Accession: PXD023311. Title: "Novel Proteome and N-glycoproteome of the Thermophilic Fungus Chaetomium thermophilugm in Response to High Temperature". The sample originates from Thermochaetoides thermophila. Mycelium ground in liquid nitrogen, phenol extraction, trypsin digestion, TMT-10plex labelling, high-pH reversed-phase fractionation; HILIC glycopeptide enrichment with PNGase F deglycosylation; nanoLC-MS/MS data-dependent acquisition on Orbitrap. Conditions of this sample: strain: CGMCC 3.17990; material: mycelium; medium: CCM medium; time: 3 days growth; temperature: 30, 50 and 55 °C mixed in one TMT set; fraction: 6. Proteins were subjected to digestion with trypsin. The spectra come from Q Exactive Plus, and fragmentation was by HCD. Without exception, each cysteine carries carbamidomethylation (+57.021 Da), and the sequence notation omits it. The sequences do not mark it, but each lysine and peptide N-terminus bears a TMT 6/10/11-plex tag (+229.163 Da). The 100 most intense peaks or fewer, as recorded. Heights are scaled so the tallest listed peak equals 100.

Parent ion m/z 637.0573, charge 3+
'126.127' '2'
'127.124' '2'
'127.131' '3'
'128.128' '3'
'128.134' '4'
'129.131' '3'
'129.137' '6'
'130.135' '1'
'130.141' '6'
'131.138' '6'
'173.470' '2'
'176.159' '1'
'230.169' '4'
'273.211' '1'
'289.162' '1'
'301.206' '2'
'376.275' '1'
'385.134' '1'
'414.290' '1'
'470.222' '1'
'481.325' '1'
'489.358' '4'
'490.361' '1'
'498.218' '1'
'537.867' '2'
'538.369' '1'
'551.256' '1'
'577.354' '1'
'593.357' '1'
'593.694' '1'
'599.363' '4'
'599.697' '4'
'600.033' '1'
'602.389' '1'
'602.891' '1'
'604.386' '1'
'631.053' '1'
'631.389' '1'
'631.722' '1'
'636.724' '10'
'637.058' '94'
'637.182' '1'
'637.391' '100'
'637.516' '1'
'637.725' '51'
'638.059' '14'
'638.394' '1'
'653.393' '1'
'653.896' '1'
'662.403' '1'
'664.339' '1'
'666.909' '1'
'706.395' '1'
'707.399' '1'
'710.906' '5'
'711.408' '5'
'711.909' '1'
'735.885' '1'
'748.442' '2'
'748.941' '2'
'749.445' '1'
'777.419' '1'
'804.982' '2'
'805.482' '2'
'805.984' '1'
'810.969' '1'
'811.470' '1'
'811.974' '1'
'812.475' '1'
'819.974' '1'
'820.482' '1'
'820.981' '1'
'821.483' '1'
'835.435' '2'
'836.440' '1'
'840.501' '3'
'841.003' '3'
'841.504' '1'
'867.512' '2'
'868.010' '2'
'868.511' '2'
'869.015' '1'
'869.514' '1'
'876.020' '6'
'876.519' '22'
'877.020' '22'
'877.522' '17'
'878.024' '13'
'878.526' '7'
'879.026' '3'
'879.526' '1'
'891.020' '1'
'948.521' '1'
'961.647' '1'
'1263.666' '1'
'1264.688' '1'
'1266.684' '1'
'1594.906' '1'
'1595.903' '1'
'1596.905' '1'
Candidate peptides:
#1 ALYEEIKDKL (almost certain, 99%)
Calculated mass: 1908.1541 Da
Precursor mass error: -2.1 ppm
Peak assignments:
489.358 y2
604.386 y3
961.647 y4
481.325 y4++
537.867 y5++
602.389 y6++
666.909 y7++
748.442 y8++
804.982 y9++
301.206 b1
414.290 b2
577.354 b3
706.395 b4
835.435 b5
948.521 b6
653.393 b7++
710.906 b8++
273.211 a1
631.053 prec-H2O+++
637.058 prec+++
230.169 intact tag
126.127 reporter
127.124 reporter
127.131 reporter
128.128 reporter
128.134 reporter
129.131 reporter
129.137 reporter
130.135 reporter
130.141 reporter
131.138 reporter
490.361 y2 iso1
538.369 y5++ iso1
602.891 y6++ iso1
631.389 prec-H2O+++ iso1
631.722 prec-H2O+++ iso2
637.391 prec+++ iso1
637.725 prec+++ iso2
638.059 prec+++ iso3
653.896 b7++ iso1
707.399 b4 iso1
711.408 b8++ iso1
711.909 b8++ iso2
748.941 y8++ iso1
749.445 y8++ iso2
805.482 y9++ iso1
805.984 y9++ iso2
836.440 b5 iso1